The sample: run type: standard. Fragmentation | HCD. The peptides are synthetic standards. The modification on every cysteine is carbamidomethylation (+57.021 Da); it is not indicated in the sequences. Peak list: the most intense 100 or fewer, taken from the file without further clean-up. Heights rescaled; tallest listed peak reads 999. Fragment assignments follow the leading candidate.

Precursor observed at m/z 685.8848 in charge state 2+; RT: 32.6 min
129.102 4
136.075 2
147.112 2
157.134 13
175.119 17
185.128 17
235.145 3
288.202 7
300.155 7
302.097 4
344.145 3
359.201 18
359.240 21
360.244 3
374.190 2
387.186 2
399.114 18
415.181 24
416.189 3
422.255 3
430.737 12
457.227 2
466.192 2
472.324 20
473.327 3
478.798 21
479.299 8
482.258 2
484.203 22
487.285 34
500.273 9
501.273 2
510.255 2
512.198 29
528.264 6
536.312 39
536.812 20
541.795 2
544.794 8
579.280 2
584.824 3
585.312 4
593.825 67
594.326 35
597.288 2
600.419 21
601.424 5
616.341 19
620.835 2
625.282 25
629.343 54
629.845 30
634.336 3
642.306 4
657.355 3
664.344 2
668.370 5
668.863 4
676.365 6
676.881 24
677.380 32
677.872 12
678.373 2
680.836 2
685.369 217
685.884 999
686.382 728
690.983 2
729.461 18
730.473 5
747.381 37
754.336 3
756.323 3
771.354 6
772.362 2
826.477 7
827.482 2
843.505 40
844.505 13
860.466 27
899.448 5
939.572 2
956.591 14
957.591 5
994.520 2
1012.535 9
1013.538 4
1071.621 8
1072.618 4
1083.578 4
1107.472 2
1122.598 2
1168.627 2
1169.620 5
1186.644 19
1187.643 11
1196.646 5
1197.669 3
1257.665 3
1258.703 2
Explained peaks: 685.884 is parent++; 686.382 is parent++ 13C; 593.825 is y10++; 629.343 is y11++; 843.505 is y7; 536.312 is y9++; 594.326 is y10++ 13C; 677.380 is parent-H2O++ 13C; 629.845 is y11++ 13C; 625.282 is b6-NH3; 415.181 is b4; 676.881 is parent-H2O++; 478.798 is y8++; 600.419 is y5; 359.240 is y3; 536.812 is y9++ 13C; 472.324 is y4; 1186.644 is y10; 729.461 is y6; 175.119 is y1; 185.128 is b2; 956.591 is y8; 844.505 is y7 13C; 157.134 is a2; 1187.643 is y10 13C; 500.273 is a5; 1012.535 is b9; 1071.621 is y9; 479.299 is y8++ 13C; 826.477 is y7-NH3; 300.155 is b3; 288.202 is y2; 528.264 is b5; 771.354 is b7; 957.591 is y8 13C; 899.448 is b8; 1196.646 is b11; 601.424 is y5 13C; 1169.620 is y10-NH3; 1013.538 is b9 13C; 1072.618 is y9 13C; 585.312 is y10-NH3++; 1083.578 is b10; 642.306 is b6; 302.097 is int(ADD); 473.327 is y4 13C; 416.189 is b4 13C; 360.244 is y3 13C; 344.145 is int(DDL); 584.824 is y10-H2O++; 422.255 is y7++; 994.520 is b9-H2O; 1168.627 is y10-H2O; 939.572 is y8-NH3; 620.835 is y11-NH3++; 772.362 is b7 13C; 827.482 is y7-NH3 13C; 387.186 is a4; 501.273 is a5 13C; 510.255 is b5-H2O
Leading candidate: LADDLNEKIALR
Estimated confidence: very strong, 99%
Modifications: none | Elemental formula: C59H103N17O20 | Calculated mass: 1369.7565 Da | Precursor error: -1.1 ppm | Measured neutral mass: 1369.755 Da | Order not shown by the fragments: none